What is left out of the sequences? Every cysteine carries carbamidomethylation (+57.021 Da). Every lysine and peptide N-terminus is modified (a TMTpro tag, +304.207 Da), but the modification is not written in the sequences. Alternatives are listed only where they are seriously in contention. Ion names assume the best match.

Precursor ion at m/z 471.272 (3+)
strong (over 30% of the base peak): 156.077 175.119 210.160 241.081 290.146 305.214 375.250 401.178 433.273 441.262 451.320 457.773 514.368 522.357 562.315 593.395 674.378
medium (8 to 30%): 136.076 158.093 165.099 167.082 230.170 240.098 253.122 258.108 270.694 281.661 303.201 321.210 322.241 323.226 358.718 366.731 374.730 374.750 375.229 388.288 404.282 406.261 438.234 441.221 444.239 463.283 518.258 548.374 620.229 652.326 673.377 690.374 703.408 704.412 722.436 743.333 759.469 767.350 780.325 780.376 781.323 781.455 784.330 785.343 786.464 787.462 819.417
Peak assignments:
ion	m/z
y1 +K	451.320
y2 +A	522.357
y3 +A	593.395
y4 +E	722.436
b1 +Q	433.273
b2 +E	562.315
b3 +Q	690.374
b4 +E	819.417
cleaved tag	305.214
Leading candidate: QEQEAAK
Est. probability: 99%
Mods: only the fixed ones; Monoisotopic mass: 1410.7964 Da; Bonds covered: 6 of 6; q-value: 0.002; Protein match: Cysteine--tRNA ligase, cytoplasmic (Cars1, Q9ER72); Location: 756-762; Precursor neutral mass: 1410.794 Da; Residues the ladder does not order: none

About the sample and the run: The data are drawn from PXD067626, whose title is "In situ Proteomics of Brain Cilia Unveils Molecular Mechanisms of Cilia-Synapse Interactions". Sample species: Mus musculus. The sample: extract: streptavidin-enriched biotinylated proteins; fraction: fraction 3. The digestion used trypsin. These are HCD spectra.